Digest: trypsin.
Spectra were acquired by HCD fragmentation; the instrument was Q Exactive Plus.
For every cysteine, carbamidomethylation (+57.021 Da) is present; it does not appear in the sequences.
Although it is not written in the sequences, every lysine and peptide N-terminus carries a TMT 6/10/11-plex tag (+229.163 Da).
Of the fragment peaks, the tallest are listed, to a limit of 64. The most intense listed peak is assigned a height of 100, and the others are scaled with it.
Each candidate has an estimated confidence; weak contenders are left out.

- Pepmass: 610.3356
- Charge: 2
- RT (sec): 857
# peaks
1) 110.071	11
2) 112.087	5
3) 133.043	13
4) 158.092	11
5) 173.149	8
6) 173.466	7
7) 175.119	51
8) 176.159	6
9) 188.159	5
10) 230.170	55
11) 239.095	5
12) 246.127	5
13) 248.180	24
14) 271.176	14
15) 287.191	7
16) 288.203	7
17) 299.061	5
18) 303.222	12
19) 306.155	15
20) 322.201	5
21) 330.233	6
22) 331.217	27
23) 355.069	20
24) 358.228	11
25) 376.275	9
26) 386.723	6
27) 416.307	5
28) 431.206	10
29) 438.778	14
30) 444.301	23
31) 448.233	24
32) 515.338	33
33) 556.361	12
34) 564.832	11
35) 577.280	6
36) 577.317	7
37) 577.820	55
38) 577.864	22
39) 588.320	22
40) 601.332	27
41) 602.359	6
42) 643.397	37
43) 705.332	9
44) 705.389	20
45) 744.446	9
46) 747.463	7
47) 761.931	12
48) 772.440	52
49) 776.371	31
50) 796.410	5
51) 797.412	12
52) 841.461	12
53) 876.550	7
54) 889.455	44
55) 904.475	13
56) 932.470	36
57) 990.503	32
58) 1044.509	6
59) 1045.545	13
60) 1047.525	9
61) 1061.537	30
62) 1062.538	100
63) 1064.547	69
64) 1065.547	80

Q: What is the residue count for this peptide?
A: It has 8 residues.

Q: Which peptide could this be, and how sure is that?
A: TLAQECLR
Est. probability: 0.99
Not ruled out: n/a

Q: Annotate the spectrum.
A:
- imm. R-NH3, 112.087
- imm. C(cam), 133.043
- y1-NH3, 158.092
- y1, 175.119
- intact tag, 230.170
- y2-NH3, 271.176
- y2, 288.203
- a1, 303.222
- b1, 331.217
- a2, 416.307
- y3-NH3, 431.206
- b2, 444.301
- y3, 448.233
- b3, 515.338
- y4, 577.280
- precursor-H2O 2+, 601.332
- b4, 643.397
- y5, 705.332
- a5, 744.446
- b5, 772.440
- y6, 776.371
- y7, 889.455
- a6, 904.475
- b6, 932.470
- b7, 1045.545

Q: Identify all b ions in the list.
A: b1, b2, b3, b4, b5, b6 and b7.

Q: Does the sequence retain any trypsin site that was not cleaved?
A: Zero missed sites.

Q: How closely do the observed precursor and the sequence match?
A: We calculate m/z 610.3370, so the error is -2.2 ppm.